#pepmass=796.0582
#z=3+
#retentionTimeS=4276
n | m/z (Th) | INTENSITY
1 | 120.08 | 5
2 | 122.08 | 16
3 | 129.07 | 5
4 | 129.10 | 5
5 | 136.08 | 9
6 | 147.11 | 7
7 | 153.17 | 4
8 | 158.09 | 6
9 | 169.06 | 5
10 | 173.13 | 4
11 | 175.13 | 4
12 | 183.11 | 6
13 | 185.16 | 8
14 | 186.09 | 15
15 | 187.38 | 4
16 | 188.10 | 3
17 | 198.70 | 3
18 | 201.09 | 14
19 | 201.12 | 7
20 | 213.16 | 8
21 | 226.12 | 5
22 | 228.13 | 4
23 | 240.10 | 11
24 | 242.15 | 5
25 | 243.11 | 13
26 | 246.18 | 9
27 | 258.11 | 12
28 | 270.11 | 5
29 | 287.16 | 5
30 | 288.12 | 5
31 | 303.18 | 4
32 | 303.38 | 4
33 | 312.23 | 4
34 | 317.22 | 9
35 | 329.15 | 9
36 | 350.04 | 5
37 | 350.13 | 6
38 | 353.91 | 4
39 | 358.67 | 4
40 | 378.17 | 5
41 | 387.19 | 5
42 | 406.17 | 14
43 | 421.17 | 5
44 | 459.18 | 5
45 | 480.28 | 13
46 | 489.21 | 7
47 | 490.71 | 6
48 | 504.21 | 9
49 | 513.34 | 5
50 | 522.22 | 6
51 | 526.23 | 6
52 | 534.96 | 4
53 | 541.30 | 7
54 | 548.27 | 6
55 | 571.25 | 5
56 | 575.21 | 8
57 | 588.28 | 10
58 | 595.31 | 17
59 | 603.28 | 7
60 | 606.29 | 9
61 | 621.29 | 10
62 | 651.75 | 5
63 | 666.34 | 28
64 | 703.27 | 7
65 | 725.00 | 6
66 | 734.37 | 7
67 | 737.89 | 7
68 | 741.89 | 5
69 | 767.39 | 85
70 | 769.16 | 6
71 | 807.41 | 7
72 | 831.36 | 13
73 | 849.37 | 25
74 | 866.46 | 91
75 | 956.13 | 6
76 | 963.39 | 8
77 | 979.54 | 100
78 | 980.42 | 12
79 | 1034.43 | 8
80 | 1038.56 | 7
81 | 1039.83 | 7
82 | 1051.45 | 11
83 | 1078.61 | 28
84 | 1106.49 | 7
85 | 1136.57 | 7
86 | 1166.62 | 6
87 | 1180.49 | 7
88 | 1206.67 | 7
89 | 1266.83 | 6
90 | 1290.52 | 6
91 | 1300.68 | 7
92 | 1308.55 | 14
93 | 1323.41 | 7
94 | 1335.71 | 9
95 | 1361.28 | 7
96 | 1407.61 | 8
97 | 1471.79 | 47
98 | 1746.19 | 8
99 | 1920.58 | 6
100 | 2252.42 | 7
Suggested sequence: NAGYTVDGAMAEQVIVTADYAVK 0.99
Formula: C104H164N26O36S; Calculated mass: 2385.1522 Da; Error: +0.2 ppm; Intensity explained: 68%; Bond coverage: 18 of 22; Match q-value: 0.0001; From protein: Alcohol dehydrogenase (adh, Q99W07); Location: 108-130; Taxon: Staphylococcus aureus
Assignments: 129.07 = int(AG) | 129.10 = y(1)-H2O | 136.08 = Imm-Y | 147.11 = y(1) | 158.09 = a(2) | 169.06 = b(2)-NH3 | 173.13 = int(TV-CO) | 183.11 = int(TV-H2O) | 185.16 = int(VI-CO) | 186.09 = b(2) | 201.09 = int(AE) | 201.12 = int(TV) | 213.16 = int(VI) | 228.13 = int(QV) | 240.10 = int(EQ-H2O) | 243.11 = b(3) | 246.18 = y(2) | 258.11 = int(EQ) | 270.11 = int(TAD-H2O) | 288.12 = int(TAD) | 312.23 = int(VIV) | 317.22 = y(3) | 329.15 = int(AEQ) | 350.13 = int(ADY) | 378.17 = a(4) | 387.19 = int(VTAD) | 406.17 = b(4) | 421.17 = int(ADYA) | 480.28 = y(4) | 489.21 = b(5)-H2O | 588.28 = b(6)-H2O | 595.31 = y(5) | 606.29 = b(6) | 666.34 = y(6) | 767.39 = y(7) | 831.36 = b(9)-H2O | 849.37 = b(9) | 866.46 = y(8) | 963.39 = b(10)-NH3 | 979.54 = y(9) | 980.42 = b(10) | 1034.43 = b(11)-NH3 | 1051.45 = b(11) | 1078.61 = y(10) | 1180.49 = b(12) | 1206.67 = y(11) | 1308.55 = b(13) | 1335.71 = y(12) | 1407.61 = b(14)

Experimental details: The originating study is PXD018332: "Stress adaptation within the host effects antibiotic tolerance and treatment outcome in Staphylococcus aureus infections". Sample species: Staphylococcus aureus. Sample details: extract: insoluble protein fraction, trypsin digest. Digestion protease: trypsin. These spectra were measured on Q Exactive.